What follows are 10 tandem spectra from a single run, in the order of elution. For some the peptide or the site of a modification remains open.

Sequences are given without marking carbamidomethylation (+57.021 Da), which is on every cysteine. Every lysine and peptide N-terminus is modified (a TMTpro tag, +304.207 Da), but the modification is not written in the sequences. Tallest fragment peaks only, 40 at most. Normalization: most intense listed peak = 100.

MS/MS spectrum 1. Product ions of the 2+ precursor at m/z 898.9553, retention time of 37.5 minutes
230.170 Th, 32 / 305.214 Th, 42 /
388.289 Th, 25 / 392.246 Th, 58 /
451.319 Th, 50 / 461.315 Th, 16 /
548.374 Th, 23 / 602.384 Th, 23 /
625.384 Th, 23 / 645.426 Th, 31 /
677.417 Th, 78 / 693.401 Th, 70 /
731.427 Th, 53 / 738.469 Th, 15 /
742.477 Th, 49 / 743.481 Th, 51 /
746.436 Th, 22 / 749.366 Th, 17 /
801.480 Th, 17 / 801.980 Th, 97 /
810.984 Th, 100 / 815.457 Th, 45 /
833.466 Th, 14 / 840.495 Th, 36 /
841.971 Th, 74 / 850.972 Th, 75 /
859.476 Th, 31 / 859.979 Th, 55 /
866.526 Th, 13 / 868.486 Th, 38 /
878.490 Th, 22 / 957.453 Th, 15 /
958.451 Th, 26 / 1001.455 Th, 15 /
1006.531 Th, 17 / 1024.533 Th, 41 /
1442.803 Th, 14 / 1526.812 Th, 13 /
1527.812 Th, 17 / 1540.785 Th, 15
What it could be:
1) RYS(+79.97)PS(+79.97)PPPK (confidence 99%)
Chemical formula: C63[13C]14H125N15[15N]4O25P2
Measured neutral mass: 1795.896 Da
Order not fixed by the main ion series: Y2-S3, P4-S5
Peaks accounted for: 451.319 = y1, 548.374 = y2, 645.426 = y3, 742.477 = y4, 1006.531 = y6, 461.315 = b1, 693.401 = b3-H3PO4, 957.453 = b5-H3PO4, 305.214 = tag ion

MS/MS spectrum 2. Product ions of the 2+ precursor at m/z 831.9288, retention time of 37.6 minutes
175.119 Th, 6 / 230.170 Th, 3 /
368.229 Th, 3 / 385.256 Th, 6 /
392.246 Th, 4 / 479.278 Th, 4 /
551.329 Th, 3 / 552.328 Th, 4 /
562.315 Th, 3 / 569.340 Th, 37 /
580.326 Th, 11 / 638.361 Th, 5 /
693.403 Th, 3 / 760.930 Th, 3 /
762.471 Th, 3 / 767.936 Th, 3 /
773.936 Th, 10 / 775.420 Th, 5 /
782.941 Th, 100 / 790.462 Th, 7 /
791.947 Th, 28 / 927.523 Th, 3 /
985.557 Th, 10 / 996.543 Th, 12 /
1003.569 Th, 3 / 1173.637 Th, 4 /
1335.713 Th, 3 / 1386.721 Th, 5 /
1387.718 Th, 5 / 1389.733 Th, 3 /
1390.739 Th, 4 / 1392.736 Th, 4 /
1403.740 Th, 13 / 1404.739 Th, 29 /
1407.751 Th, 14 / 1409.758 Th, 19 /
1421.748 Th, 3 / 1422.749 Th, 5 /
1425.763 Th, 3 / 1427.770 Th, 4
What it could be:
1) SSTPLHS(+79.97)PSPIR (confidence 99%)
Chemical formula: C63[13C]7H117N18[15N]2O24P
Measured neutral mass: 1661.843 Da
Order not fixed by the main ion series: P4-L5, P8-S9, P10-I11
Peaks accounted for: 175.119 = y1, 385.256 = y3, 569.340 = y5, 392.246 = b1, 479.278 = b2, 580.326 = b3, 790.462 = b5, 927.523 = b6, 368.229 = y3-NH3, 551.329 = y5-H2O, 638.361 = y6-H3PO4, 775.420 = y7-H3PO4, 985.557 = y9-H3PO4, 1173.637 = y11-H3PO4, 562.315 = b3-H2O, 996.543 = b7-H3PO4, 552.328 = a3, 762.471 = a5, 782.941 = parent-H3PO4 2+

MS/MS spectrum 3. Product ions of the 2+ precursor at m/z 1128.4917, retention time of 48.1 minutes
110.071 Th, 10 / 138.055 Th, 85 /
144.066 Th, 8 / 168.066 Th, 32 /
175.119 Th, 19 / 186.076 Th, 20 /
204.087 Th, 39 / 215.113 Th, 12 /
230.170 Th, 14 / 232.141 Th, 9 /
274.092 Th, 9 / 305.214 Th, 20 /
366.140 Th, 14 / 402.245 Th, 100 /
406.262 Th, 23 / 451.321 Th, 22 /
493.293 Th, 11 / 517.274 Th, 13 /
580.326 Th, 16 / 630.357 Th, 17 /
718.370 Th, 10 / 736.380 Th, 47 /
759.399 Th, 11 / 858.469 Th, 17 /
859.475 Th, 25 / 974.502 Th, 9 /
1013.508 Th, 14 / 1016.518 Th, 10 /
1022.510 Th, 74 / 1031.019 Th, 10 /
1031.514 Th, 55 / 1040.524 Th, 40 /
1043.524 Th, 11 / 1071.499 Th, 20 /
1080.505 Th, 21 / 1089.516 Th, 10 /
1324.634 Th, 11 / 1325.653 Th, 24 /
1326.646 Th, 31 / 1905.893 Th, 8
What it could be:
1) TSSSS(+79.97)PANS(+79.97)DVEIDGIGR (confidence 70%)
2) TSSS(+79.97)SPANS(+79.97)DVEIDGIGR (confidence 25%)
These differ only in where the modification sits.
Measured neutral mass: 2254.969 Da
Peaks accounted for under the best match: 175.119 = y1, 232.141 = y2, 402.245 = y4, 517.274 = y5, 630.357 = y6, 759.399 = y7, 858.469 = y8, 406.262 = b1, 493.293 = b2, 580.326 = b3, 215.113 = y2-NH3, 736.380 = b5-H3PO4, 305.214 = tag ion

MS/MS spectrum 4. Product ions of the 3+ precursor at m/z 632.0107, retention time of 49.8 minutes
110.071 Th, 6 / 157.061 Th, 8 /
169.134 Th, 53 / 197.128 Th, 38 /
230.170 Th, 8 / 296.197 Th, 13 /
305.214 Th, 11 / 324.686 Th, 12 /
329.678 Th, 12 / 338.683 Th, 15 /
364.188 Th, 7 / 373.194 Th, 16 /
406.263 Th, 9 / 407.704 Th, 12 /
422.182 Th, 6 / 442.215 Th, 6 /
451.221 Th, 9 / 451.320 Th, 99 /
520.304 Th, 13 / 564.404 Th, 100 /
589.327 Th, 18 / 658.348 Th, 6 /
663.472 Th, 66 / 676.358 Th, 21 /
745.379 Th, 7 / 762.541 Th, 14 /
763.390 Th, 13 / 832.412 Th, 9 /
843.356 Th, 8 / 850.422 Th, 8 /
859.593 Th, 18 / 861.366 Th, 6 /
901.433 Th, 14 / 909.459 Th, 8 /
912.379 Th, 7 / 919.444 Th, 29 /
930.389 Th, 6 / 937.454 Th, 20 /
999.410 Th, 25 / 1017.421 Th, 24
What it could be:
1) TNS(+79.97)SSSSPVVLK (confidence 90%)
2) TNSS(+79.97)SSSPVVLK (confidence 10%)
These differ only in where the modification sits.
Chemical formula: C66[13C]14H139N16[15N]4O29P
Measured neutral mass: 1893.010 Da
Order not fixed by the main ion series: S3-S5
Peaks accounted for under the best match: 451.320 = y1, 564.404 = y2, 663.472 = y3, 762.541 = y4, 859.593 = y5, 406.263 = b1, 520.304 = b2, 861.366 = b5, 589.327 = b3-H3PO4, 676.358 = b4-H3PO4, 763.390 = b5-H3PO4, 843.356 = b5-H2O, 850.422 = b6-H3PO4, 930.389 = b6-H2O, 937.454 = b7-H3PO4, 1017.421 = b7-H2O, 169.134 = PV-CO internal, 197.128 = PV internal, 296.197 = PVV internal, 305.214 = tag ion

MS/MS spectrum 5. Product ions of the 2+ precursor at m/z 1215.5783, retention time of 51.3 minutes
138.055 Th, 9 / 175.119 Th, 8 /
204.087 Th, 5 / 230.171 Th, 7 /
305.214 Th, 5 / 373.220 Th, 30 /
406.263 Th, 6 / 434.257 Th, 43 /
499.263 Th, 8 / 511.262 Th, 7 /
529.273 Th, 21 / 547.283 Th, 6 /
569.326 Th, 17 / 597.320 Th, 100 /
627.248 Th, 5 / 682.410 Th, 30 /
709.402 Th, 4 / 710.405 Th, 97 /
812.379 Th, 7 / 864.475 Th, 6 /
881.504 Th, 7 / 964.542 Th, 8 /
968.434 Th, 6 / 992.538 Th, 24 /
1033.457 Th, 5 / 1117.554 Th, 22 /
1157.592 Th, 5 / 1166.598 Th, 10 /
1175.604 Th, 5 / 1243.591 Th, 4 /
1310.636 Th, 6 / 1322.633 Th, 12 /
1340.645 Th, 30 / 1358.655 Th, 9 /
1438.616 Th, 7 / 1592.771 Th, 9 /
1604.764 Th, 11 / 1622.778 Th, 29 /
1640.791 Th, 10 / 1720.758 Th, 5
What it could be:
1) EYIPGQPPLSQSSDSS(+79.97)PTR (confidence 75%)
2) EYIPGQPPLSQSSDS(+79.97)SPTR (confidence 15%)
These differ only in where the modification sits.
Measured neutral mass: 2429.142 Da
Peaks accounted for under the best match: 175.119 = y1, 373.220 = y3, 627.248 = y5, 1438.616 = y13, 1720.758 = y16, 434.257 = b1, 597.320 = b2, 710.405 = b3, 864.475 = b5, 992.538 = b6, 529.273 = y5-H3PO4, 1033.457 = y10-H3PO4, 1243.591 = y12-H3PO4, 1340.645 = y13-H3PO4, 1622.778 = y16-H3PO4, 406.263 = a1, 569.326 = a2, 682.410 = a3, 964.542 = a6, 1166.598 = parent-H3PO4 2+, 305.214 = tag ion

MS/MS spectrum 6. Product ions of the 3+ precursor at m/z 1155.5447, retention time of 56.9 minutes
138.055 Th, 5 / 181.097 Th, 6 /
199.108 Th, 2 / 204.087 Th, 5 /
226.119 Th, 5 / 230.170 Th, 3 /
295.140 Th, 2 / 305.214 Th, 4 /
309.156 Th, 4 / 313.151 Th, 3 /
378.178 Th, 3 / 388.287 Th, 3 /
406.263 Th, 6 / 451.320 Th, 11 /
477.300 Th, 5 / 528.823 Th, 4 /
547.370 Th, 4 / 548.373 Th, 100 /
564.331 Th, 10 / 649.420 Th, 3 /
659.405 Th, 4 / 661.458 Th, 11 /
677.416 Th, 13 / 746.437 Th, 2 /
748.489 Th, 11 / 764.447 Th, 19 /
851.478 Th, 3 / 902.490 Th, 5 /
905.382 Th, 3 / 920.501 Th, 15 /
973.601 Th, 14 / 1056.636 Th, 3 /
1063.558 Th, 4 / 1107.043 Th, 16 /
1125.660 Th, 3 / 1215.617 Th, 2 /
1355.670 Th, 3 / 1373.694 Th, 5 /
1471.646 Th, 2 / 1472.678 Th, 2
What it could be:
1) TASISSS(+79.97)PSEGTPTVGSYGCT(+79.97)PQSLPK (confidence 65%)
2) TASISSS(+79.97)PSEGT(+79.97)PTVGSYGCTPQSLPK (confidence 10%)
3) TASISSSPSEGT(+79.97)PTVGSYGCT(+79.97)PQSLPK (confidence 5%)
These differ only in where the modification sits.
Measured neutral mass: 3463.612 Da
Peaks accounted for under the best match: 451.320 = y1, 548.373 = y2, 661.458 = y3, 748.489 = y4, 973.601 = y6, 406.263 = b1, 477.300 = b2, 564.331 = b3, 677.416 = b4, 764.447 = b5, 851.478 = b6, 1056.636 = y7-H3PO4, 528.823 = y7-H3PO4 2+, 659.405 = b4-H2O, 746.437 = b5-H2O, 920.501 = b7-H3PO4, 649.420 = a4, 181.097 = TP-H2O internal, 199.108 = TP internal, 226.119 = PQ internal, 295.140 = PQS-H2O internal, 313.151 = PQS internal, 305.214 = tag ion

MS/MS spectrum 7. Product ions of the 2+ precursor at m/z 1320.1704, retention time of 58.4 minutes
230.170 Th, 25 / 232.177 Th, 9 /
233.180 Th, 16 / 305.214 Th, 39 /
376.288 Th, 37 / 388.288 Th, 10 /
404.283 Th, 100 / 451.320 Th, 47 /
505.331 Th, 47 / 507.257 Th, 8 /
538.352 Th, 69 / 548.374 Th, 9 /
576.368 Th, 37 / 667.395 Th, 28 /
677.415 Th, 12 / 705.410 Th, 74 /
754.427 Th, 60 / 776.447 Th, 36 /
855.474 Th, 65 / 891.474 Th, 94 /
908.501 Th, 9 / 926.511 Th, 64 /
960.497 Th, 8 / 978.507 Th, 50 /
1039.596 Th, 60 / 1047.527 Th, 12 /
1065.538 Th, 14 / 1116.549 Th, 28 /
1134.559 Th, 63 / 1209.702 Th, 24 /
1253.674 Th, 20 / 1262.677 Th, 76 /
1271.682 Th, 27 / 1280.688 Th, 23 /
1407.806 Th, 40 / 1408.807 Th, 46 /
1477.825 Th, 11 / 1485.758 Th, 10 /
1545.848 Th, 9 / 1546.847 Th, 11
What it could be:
1) VTAEADSSS(+79.97)PTGILATSESK (confidence 98%)
Chemical formula: C96[13C]14H186N23[15N]4O44P
Measured neutral mass: 2638.326 Da
Order not fixed by the main ion series: P10-T11, G12-I13
Peaks accounted for: 451.320 = y1, 538.352 = y2, 667.395 = y3, 754.427 = y4, 855.474 = y5, 926.511 = y6, 1039.596 = y7, 1209.702 = y9, 1407.806 = y11, 404.283 = b1, 505.331 = b2, 576.368 = b3, 705.410 = b4, 776.447 = b5, 891.474 = b6, 978.507 = b7, 1065.538 = b8, 908.501 = y6-H2O, 960.497 = b7-H2O, 1047.527 = b8-H2O, 1134.559 = b9-H3PO4, 376.288 = a1, 548.374 = a3, 677.415 = a4, 305.214 = tag ion, 1408.807 = y11 iso1

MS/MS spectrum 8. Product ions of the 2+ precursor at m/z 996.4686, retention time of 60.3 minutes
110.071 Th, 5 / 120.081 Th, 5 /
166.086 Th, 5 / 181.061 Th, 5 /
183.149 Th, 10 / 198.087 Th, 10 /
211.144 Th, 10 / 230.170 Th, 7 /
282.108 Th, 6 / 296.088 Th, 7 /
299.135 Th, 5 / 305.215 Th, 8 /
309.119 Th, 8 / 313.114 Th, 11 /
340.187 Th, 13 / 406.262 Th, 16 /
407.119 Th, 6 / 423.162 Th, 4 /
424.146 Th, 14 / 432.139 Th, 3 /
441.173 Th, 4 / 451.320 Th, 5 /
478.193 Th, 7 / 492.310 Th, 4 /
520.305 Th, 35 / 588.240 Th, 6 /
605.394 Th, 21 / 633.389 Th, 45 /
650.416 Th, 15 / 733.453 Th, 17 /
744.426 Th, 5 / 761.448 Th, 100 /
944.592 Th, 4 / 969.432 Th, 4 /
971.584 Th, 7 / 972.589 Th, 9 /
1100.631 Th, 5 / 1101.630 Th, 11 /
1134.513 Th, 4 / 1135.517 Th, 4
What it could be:
1) TNLQPLESTQS(+79.97)QDF (confidence 55%)
2) TNLQPLES(+79.97)TQSQDF (confidence 30%)
3) TNLQPLEST(+79.97)QSQDF (confidence 15%)
These differ only in where the modification sits.
Measured neutral mass: 1990.923 Da
Peaks accounted for under the best match: 166.086 = y1, 406.262 = b1, 520.305 = b2, 633.389 = b3, 761.448 = b4, 971.584 = b6, 1100.631 = b7, 478.193 = y4-H3PO4, 744.426 = b4-NH3, 492.310 = a2, 605.394 = a3, 733.453 = a4, 183.149 = PL-CO internal, 211.144 = PL internal, 340.187 = PLE internal, 120.081 = imm(F), 305.215 = tag ion

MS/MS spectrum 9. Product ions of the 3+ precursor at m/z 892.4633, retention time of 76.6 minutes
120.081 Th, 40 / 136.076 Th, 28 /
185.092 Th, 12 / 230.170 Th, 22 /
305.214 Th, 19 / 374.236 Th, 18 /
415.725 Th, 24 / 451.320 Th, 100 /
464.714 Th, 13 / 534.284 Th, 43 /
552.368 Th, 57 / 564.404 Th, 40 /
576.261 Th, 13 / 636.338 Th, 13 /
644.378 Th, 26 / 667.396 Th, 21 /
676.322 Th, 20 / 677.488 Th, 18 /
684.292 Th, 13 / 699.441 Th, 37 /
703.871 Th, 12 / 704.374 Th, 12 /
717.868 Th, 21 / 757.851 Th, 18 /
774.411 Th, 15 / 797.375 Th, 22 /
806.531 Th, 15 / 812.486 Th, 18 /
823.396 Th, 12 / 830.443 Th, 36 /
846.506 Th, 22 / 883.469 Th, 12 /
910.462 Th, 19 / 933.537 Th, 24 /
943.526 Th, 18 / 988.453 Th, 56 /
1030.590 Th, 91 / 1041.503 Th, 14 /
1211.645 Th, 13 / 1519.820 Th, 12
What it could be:
1) NDARS(+79.97)PGSISYLPSFFTK (confidence 99%)
Chemical formula: C106[13C]14H186N25[15N]4O37P
Measured neutral mass: 2674.368 Da
Order not fixed by the main ion series: N1-D2, A3-S5, P6-L12
Peaks accounted for: 451.320 = y1, 552.368 = y2, 699.441 = y3, 846.506 = y4, 933.537 = y5, 1030.590 = y6, 534.284 = b2, 464.714 = b5 2+, 823.396 = b12 2+, 830.443 = b5-H3PO4, 415.725 = b5-H3PO4 2+, 576.261 = b8-H2O 2+, 636.338 = b10-H3PO4 2+, 676.322 = b10-H2O 2+, 717.868 = b11-H3PO4 2+, 757.851 = b11-H2O 2+, 774.411 = b12-H3PO4 2+, 185.092 = PS internal, 120.081 = imm(F), 136.076 = imm(Y), 305.214 = tag ion

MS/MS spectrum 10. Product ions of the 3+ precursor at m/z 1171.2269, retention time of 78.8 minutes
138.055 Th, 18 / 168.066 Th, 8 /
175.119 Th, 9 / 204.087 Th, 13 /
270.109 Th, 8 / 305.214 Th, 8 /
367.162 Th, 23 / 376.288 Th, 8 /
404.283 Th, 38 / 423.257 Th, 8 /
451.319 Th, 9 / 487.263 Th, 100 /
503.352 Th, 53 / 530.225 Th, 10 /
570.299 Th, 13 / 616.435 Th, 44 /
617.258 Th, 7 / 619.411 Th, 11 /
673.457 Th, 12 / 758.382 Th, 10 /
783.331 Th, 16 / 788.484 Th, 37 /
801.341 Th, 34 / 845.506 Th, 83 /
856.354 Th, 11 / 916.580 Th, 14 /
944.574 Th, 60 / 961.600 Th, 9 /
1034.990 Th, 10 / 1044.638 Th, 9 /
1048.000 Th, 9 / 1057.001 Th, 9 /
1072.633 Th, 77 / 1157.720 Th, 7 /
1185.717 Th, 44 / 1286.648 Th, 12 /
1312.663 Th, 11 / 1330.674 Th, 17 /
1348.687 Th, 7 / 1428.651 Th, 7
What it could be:
1) VVLGDGVQLPPGDYSTT(+79.97)PGGTLFSTT(+79.97)PGGTR (confidence 45%)
2) VVLGDGVQLPPGDYS(+79.97)TTPGGTLFSTT(+79.97)PGGTR (confidence 20%)
3) VVLGDGVQLPPGDY(+79.97)STTPGGTLFSTT(+79.97)PGGTR (confidence 10%)
4) VVLGDGVQLPPGDYST(+79.97)TPGGTLFSTT(+79.97)PGGTR (confidence 10%)
These differ only in where the modification sits.
Measured neutral mass: 3510.659 Da
Peaks accounted for under the best match: 175.119 = y1, 487.263 = y5, 856.354 = y8, 1428.651 = y14, 404.283 = b1, 503.352 = b2, 616.435 = b3, 673.457 = b4, 788.484 = b5, 845.506 = b6, 944.574 = b7, 1072.633 = b8, 1185.717 = b9, 570.299 = y6-H3PO4, 758.382 = y8-H3PO4, 1330.674 = y14-H3PO4, 376.288 = a1, 916.580 = a7, 1044.638 = a8, 1157.720 = a9, 270.109 = PGD internal, 367.162 = PPGD internal, 530.225 = PPGDY internal, 617.258 = PPGDYS internal, 305.214 = tag ion

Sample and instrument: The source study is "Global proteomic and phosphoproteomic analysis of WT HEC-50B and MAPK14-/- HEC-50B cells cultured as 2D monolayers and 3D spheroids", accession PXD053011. Sample source (organism): Homo sapiens. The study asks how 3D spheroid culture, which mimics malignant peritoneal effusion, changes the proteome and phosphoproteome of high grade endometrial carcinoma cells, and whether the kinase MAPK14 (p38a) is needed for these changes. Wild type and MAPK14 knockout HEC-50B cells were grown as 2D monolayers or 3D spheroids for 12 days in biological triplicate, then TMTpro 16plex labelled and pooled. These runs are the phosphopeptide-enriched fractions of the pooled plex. Sample conditions: strain: HEC-50B; material: cells; time: 12 days culture; extract: phosphopeptides (Fe-NTA enrichment); mixed conditions: wild type and MAPK14 knockout, 2D monolayer and 3D spheroid; fraction: 2. Proteolysis was carried out with trypsin. MS instrument: Orbitrap Exploris 480 | fragmentation: HCD.